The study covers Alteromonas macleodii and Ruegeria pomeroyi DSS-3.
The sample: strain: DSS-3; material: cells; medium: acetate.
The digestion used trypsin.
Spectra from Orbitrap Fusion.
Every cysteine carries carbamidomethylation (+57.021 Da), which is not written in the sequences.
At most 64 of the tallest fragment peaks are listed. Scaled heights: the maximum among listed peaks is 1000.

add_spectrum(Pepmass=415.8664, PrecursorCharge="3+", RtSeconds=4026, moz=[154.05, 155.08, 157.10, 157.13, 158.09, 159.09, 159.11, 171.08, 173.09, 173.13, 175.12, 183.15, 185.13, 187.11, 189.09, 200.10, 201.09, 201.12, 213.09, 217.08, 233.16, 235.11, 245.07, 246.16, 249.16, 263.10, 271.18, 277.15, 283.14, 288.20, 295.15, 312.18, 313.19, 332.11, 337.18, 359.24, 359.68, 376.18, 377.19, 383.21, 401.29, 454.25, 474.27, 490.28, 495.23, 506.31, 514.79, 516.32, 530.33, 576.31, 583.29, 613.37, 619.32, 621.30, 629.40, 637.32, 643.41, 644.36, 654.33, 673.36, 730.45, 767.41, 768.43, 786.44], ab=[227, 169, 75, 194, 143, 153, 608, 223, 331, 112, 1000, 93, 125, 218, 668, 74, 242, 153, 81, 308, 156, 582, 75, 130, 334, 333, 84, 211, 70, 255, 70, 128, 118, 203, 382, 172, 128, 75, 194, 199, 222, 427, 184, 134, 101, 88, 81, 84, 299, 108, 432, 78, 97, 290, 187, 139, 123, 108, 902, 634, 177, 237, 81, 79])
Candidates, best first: {"SEDFIAEAAHR": "high, 99%"}
Modifications: none
Formula: C53H80N16O19
Calculated monoisotopic mass: 1244.5786 Da
Mass error: -1.0 ppm
Share of listed intensity explained: 34%
Bond coverage: 9 of 10
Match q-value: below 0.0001
Protein: histidine kinase (SPO0188, Q5LWY2)
Taxon: Ruegeria pomeroyi
Neutral mass: 1244.577 Da
Stretches of unproven order: S1-E2
Interpreted peaks: 158.09 y1-NH3; 175.12 y1; 189.09 a2; 217.08 b2; 283.14 y5-H2O^2; 295.15 y2-NH3; 312.18 y2; 332.11 b3; 376.18 int DFI; 383.21 y3; 454.25 y4; 583.29 y5; 654.33 y6; 767.41 y7